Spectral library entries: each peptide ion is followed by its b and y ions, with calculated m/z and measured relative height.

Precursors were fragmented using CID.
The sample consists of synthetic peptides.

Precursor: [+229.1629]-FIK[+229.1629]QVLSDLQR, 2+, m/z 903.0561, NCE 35
303.178 20 y2
377.239 180 b1
415.740 10 y7^2+
416.262 739 y3
490.323 110 b2
531.289 60 y4
537.857 160 b5^2+
594.399 170 b6^2+
618.321 160 y5
637.915 40 b7^2+
658.398 100 y9^2+
695.429 999 b8^2+
714.940 250 y10^2+
731.405 200 y6
751.971 240 b9^2+
816.000 500 b10^2+
830.473 160 y7
847.581 470 b3
958.532 150 y8
975.639 250 b4
1074.708 250 b5
1187.792 200 b6
1274.824 80 b7
1315.790 210 y9
1389.851 899 b8
1428.874 110 y10
1502.935 50 b9
1630.993 180 b10

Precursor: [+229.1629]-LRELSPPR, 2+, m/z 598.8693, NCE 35
175.119 40 y1
272.172 30 y2
343.254 30 b1
369.224 110 y3
371.245 20 b4^2+
414.761 40 b5^2+
427.746 30 y7^2+
456.257 40 y4
463.287 40 b6^2+
499.355 120 b2
511.813 150 b7^2+
569.341 999 y5
628.398 130 b3
698.383 90 y6
741.482 40 b4
828.514 140 b5
854.484 10 y7
925.567 20 b6
1022.620 90 b7

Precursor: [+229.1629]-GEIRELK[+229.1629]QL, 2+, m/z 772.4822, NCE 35
287.192 40 b1
416.234 180 b2
508.327 70 y6^2+
529.318 50 b3
564.869 769 y7^2+
617.418 130 y3
629.390 150 y8^2+
642.906 340 b7^2+
685.419 340 b4
706.935 999 b8^2+
730.502 210 y4
814.462 120 b5
859.545 160 y5
927.546 60 b6
1015.646 50 y6
1128.730 160 y7
1257.773 30 y8
1284.804 20 b7

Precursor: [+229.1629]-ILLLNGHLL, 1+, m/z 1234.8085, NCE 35
456.338 110 b2
553.309 20 y5
569.422 220 b3
666.393 30 y6
682.506 260 b4
779.477 110 y7
796.549 270 b5
853.571 240 b6
892.561 110 y8
990.630 849 b7
1103.714 999 b8

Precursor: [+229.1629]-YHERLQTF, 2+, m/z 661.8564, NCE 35
267.134 85 y2
393.234 510 b1
395.193 21 y3
408.222 446 b4^2+
464.764 383 b5^2+
465.743 170 y7^2+
508.277 21 y4
528.793 999 b6^2+
530.292 638 b2
579.317 489 b7^2+
664.378 276 y5
793.420 213 y6
815.436 106 b4
928.520 64 b5
930.479 680 y7
1056.579 64 b6

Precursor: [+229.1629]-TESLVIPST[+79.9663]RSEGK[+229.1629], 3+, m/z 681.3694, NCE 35
376.276 10 y1
403.240 20 y5^2+
585.789 30 y8^2+
642.332 110 y9^2+
649.372 999 y4
660.377 70 b4
759.445 10 b5
872.529 20 b6

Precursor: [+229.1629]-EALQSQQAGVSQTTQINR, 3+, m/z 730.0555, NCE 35
289.162 285 y2
359.213 143 b1
402.246 714 y3
430.250 285 b2
430.733 143 y7^2+
474.249 143 y8^2+
530.305 428 y4
543.334 999 b3
552.294 143 y10^2+
587.812 143 y11^2+
631.352 428 y5
651.842 571 y12^2+
671.393 285 b4
715.871 428 y13^2+
758.425 143 b5
860.458 285 y7
879.958 143 y16^2+
886.483 285 b6
915.477 285 y17^2+
947.490 714 y8
1014.542 143 b7
1085.579 143 b8
1241.669 285 b10
1302.676 285 y12

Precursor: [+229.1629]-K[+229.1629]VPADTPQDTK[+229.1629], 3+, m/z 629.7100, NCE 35
294.218 20 b1^2+
343.752 70 b2^2+
376.276 40 y1
409.234 110 y5^2+
427.797 40 b4^2+
459.758 20 y6^2+
477.323 210 y2
485.310 999 b5^2+
535.834 190 b6^2+
552.790 20 y8^2+
584.361 40 b7^2+
587.428 50 b1
592.350 100 y3
601.317 50 y9^2+
648.390 40 b8^2+
686.497 40 b2
705.903 280 b9^2+
720.409 40 y4
756.427 20 b10^2+
783.549 10 b3
817.462 120 y5
918.509 220 y6
969.613 30 b5
1033.536 10 y7
1070.661 60 b6
1201.626 30 y9

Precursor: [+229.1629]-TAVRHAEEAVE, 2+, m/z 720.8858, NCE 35
331.218 20 b1
397.745 30 b5^2+
402.255 30 b2
433.264 40 b6^2+
470.728 20 y8^2+
497.785 200 b7^2+
501.323 80 b3
555.781 20 y10^2+
562.307 589 b8^2+
576.251 20 y5
597.825 999 b9^2+
647.288 919 y6
657.424 150 b4
784.347 40 y7
794.483 20 b5
865.521 20 b6
940.448 50 y8
994.563 30 b7
1039.517 30 y9
1110.554 50 y10
1123.606 20 b8
1194.643 40 b9

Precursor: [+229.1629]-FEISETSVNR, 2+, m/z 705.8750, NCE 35
289.162 30 y2
377.239 220 b1
388.230 30 y3
475.262 80 y4
506.281 809 b2
576.310 999 y5
619.365 470 b3
792.385 450 y7
835.440 789 b5
905.469 639 y8
936.488 170 b6
1023.520 210 b7
1034.511 410 y9
1122.588 170 b8
1236.631 260 b9